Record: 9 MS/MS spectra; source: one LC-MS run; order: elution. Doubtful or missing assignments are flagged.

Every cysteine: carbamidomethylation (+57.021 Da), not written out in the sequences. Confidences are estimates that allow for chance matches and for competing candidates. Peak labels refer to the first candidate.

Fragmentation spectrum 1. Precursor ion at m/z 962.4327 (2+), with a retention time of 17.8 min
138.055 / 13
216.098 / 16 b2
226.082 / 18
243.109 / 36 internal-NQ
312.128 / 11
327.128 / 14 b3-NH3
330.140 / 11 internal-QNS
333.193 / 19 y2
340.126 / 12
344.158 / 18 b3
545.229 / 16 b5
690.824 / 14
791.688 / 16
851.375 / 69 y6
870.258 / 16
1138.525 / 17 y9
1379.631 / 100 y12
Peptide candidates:
1) TNQNSPGSSTVCTEQWK [0.90]

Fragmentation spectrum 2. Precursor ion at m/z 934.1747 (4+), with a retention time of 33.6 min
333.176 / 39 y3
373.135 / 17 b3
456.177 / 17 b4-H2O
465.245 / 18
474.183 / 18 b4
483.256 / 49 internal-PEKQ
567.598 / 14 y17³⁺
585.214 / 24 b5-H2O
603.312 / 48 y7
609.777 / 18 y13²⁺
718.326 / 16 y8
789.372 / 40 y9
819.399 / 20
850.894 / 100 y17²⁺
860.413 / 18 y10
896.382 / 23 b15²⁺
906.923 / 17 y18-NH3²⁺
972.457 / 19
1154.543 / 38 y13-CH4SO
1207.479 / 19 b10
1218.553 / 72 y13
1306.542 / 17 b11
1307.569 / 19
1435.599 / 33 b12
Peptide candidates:
1) [Acetyl]-SQDTEVDM[Oxidation]KDVELNELEPEKQPM[Oxidation]NAADGAAAGEK [0.90]

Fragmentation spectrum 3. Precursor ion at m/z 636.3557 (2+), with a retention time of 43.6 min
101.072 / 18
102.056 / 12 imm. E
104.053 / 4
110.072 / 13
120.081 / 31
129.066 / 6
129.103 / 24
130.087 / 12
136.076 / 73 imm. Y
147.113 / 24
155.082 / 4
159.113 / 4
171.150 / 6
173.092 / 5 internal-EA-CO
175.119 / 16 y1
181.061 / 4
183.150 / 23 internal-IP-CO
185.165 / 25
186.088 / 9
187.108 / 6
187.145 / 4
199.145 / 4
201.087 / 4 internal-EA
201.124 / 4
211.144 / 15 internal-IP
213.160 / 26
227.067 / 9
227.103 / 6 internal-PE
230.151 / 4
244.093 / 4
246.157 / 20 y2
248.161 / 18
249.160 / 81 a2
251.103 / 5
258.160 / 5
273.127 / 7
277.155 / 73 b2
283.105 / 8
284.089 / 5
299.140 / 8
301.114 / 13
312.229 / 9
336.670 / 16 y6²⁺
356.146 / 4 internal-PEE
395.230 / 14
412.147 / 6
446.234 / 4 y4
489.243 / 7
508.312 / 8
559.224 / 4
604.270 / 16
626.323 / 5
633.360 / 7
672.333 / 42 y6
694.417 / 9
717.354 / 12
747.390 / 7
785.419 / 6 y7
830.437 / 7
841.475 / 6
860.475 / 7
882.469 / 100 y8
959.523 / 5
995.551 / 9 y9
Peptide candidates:
1) IYIPLPEEAAR [0.99]

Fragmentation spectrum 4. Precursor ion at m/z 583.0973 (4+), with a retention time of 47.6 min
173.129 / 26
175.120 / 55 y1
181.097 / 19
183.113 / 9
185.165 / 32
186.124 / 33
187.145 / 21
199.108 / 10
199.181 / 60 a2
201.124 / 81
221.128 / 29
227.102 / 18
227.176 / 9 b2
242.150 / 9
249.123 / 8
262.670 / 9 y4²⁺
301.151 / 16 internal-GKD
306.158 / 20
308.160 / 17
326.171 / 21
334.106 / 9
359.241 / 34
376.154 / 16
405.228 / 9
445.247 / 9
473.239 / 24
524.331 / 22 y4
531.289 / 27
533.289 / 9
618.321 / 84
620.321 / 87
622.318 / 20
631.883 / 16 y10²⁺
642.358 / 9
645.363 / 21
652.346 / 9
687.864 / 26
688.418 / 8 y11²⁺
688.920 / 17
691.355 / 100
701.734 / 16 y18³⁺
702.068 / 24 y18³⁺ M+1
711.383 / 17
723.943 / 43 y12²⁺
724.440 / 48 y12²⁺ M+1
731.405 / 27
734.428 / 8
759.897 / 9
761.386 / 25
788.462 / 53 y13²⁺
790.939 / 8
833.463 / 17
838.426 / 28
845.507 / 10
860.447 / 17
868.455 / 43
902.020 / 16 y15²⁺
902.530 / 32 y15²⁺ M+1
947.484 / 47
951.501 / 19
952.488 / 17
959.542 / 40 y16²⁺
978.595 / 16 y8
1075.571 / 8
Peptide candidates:
1) IIGKDNLEALQRPMLLHLVR [0.99]

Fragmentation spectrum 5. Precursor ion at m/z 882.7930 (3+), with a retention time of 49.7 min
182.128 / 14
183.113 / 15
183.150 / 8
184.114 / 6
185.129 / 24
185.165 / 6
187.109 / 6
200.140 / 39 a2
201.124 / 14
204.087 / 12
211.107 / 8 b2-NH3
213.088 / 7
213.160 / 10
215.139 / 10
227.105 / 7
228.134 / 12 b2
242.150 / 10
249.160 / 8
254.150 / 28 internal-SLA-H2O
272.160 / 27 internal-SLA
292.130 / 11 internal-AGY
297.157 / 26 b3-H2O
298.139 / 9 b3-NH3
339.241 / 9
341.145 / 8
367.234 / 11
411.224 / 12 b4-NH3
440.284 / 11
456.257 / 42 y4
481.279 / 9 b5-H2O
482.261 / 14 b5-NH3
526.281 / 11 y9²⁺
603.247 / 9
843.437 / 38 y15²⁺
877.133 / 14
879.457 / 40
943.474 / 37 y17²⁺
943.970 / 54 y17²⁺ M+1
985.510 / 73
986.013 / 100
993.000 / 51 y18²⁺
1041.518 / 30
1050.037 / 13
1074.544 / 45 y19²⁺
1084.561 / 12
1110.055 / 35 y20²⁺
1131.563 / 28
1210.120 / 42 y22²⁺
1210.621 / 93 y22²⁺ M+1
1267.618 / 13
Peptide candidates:
1) QVSLAYVEAAGYLTEPVNREPPSR [0.90]

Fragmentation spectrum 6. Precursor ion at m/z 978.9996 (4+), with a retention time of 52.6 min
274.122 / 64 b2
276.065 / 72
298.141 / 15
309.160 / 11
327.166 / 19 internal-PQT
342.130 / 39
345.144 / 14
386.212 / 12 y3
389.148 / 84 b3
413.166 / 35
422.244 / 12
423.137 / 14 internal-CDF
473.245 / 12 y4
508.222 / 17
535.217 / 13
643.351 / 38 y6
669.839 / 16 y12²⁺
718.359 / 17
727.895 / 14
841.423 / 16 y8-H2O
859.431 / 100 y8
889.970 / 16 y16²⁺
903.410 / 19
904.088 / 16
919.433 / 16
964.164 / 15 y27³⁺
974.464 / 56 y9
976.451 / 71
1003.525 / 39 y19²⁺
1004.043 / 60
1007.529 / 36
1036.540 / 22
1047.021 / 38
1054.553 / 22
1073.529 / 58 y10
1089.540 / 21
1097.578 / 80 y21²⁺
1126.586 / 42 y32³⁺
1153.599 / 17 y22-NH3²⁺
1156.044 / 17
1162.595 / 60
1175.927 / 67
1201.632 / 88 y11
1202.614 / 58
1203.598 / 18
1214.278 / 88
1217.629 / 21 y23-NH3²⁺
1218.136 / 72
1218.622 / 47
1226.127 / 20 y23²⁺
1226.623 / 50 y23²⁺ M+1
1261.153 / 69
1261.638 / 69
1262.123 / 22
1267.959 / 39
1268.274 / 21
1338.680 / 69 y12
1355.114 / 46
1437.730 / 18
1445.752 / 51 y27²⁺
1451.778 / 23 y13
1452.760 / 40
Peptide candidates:
1) ICDFSNASKPQTIQESTGGIVEVLHKVDSEGISPNR [0.90]

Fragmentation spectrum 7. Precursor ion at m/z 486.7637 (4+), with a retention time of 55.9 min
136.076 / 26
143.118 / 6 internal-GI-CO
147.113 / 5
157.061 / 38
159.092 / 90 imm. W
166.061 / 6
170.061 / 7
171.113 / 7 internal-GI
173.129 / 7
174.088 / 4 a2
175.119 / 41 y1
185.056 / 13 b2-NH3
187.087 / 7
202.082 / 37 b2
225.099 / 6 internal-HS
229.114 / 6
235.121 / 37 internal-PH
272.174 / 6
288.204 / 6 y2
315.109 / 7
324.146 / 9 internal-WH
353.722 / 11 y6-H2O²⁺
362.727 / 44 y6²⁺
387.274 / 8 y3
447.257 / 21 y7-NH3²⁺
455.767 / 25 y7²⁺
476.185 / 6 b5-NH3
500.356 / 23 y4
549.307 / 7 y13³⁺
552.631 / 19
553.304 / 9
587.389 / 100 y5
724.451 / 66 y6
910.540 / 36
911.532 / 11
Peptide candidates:
1) SNPHGIEWLWHSIVIR [0.99]

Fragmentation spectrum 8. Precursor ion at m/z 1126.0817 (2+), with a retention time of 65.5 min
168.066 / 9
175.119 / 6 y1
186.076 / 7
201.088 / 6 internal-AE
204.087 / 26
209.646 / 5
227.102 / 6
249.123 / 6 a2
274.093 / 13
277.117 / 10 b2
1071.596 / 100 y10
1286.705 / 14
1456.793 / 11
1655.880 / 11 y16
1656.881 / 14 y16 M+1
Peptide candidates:
1) FEYGVAEGIVDPGLNPISAFR [0.60]

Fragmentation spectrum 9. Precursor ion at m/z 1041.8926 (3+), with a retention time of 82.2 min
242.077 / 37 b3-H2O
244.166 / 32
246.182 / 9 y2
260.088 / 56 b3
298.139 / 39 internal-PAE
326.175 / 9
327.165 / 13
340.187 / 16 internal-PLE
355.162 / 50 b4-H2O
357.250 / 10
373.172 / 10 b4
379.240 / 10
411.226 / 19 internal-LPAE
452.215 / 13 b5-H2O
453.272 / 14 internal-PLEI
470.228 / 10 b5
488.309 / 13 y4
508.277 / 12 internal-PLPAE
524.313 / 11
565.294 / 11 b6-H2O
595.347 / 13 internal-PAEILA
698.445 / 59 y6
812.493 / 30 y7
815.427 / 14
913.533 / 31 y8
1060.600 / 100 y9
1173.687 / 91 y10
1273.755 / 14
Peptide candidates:
1) DGSIPLPAEILAGGCAGGSQVIFTNPLEIVK [0.90]

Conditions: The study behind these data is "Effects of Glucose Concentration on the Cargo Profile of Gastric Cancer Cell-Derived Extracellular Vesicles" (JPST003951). The sample was sourced from Mus musculus. Recorded for this sample: strain: GAN-KP gastric cancer cells; material: extracellular vesicles from conditioned medium. The proteins had been digested by trypsin. MS instrument: Q Exactive.